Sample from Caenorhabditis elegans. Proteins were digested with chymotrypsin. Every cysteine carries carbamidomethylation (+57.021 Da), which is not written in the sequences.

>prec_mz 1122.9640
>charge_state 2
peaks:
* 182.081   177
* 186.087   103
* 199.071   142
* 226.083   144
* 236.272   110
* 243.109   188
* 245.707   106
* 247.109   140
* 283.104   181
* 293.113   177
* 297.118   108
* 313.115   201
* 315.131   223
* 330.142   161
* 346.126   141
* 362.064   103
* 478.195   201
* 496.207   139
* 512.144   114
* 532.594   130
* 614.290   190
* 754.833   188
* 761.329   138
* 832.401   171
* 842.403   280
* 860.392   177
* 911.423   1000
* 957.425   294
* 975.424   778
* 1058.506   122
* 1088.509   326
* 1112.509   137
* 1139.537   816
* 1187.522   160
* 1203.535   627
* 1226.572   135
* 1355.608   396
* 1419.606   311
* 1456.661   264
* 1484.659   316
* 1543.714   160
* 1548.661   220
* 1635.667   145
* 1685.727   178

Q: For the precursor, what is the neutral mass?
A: Mass (neutral) 2243.913 Da, computed as (m/z − 1.00728) × 2.

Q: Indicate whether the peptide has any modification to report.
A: The answer is yes: oxidation on M1.

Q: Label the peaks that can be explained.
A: 182.081 y1 | 247.109 b2 | 293.113 y2-H2O | 297.118 internal-QGE-H2O | 315.131 internal-QGE | 330.142 internal-SNQ | 346.126 internal-SEE | 478.195 y4-H2O | 496.207 y4 | 761.329 b6 | 832.401 a7 | 860.392 b7 | 911.423 b8-CH4SO | 957.425 b8-H2O | 975.424 b8 | 1088.509 b9 | 1139.537 b10-CH4SO | 1203.535 b10 | 1226.572 b11-CH4SO | 1355.608 b12-CH4SO | 1419.606 b12 | 1484.659 b13-CH4SO | 1548.661 b13 | 1635.667 b14 | 1685.727 b15-CH4SO

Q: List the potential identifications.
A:
1. M[Oxidation]VDERNVDLDSEESNQGEY, probability 0.99

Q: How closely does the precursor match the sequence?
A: With a calculated m/z of 1122.9635, the error comes to +0.4 ppm.

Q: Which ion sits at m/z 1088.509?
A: The m/z 1088.509 peak is b9, meaning the first 9 residues (MVDERNVDL), charge 1+.